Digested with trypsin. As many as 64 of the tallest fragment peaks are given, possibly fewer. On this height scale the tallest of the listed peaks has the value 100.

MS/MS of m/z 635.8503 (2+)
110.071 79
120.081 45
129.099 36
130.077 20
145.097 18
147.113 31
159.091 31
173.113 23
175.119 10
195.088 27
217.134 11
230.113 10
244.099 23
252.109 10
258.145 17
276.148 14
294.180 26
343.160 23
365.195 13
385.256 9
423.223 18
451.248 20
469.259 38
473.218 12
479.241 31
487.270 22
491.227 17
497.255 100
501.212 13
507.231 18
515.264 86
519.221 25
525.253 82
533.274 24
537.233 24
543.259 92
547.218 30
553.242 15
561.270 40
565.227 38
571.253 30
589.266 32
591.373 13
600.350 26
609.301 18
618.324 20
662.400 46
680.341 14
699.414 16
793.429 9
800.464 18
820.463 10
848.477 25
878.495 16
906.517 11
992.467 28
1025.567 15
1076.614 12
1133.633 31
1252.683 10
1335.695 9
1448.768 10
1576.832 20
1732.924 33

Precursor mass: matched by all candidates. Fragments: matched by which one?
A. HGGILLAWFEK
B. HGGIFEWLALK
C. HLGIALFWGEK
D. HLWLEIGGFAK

Candidate A, HGGILLAWFEK.

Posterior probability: 99%
Peak assignments:
m/z 110.071: imm. H
m/z 120.081: imm. F
m/z 147.113: y1
m/z 159.091: imm. W
m/z 195.088: b2
m/z 252.109: b3
m/z 258.145: y2-18
m/z 365.195: b4
m/z 423.223: y3
m/z 609.301: y4
m/z 662.400: b7
m/z 680.341: y5
m/z 793.429: y6
m/z 848.477: b8
m/z 906.517: y7
m/z 1076.614: y9
m/z 1133.633: y10